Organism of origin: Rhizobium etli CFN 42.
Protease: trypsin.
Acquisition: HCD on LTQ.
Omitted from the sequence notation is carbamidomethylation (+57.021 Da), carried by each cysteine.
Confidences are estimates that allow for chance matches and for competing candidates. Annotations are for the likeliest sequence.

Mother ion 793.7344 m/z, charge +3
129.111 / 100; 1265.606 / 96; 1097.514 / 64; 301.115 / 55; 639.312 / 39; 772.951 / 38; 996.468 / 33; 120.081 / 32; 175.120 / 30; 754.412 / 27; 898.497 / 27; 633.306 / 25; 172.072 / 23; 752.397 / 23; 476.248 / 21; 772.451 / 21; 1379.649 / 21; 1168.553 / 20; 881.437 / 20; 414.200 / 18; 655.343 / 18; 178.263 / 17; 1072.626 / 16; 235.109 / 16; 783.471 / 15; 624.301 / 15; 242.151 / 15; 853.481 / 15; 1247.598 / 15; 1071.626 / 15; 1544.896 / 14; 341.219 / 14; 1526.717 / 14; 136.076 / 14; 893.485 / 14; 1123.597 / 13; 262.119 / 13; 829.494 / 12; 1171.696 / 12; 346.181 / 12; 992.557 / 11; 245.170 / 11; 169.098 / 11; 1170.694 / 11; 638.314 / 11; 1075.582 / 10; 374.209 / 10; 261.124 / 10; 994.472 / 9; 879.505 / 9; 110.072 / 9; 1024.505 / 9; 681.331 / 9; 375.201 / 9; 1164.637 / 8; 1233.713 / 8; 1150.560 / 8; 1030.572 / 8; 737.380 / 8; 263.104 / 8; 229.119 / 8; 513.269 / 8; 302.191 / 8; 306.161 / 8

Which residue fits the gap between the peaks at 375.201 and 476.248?
The spacing of 101.047 matches threonine (T), whose residue mass is 101.048.

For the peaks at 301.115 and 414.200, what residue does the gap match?
Taking the difference yields 113.085, in agreement with leucine or isoleucine (L/I), residue mass 113.084.

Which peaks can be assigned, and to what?
1265.606 y11, 1097.514 y9, 301.115 b3, 639.312 y5, 996.468 y8, 120.081 immonium F, 175.120 y1, 754.412 b8, 633.306 y11 2+, 172.072 b2, 752.397 y6, 476.248 y4, 1379.649 y12, 1168.553 y10, 881.437 y7, 414.200 b4, 655.343 b7, 624.301 y11-H2O 2+, 242.151 internal VAA, 853.481 b9, 1247.598 y11-H2O, 341.219 internal VAAV, 1526.717 y13, 136.076 immonium Y, 262.119 internal FN, 169.098 internal PA, 638.314 b7-NH3, 375.201 y3, 737.380 b8-NH3, 513.269 b5

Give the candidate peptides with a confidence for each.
{"NGEIVAAVVFNPATDELYTAER": "almost certain"}

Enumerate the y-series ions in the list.
y1, y3, y4, y5, y6, y7, y8, y9, y10, y11, y12 and y13.

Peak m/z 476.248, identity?
The ion at m/z 476.248 is y4, corresponding to the last 4 residues (TAER), charge 1+.

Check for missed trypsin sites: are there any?
There are none.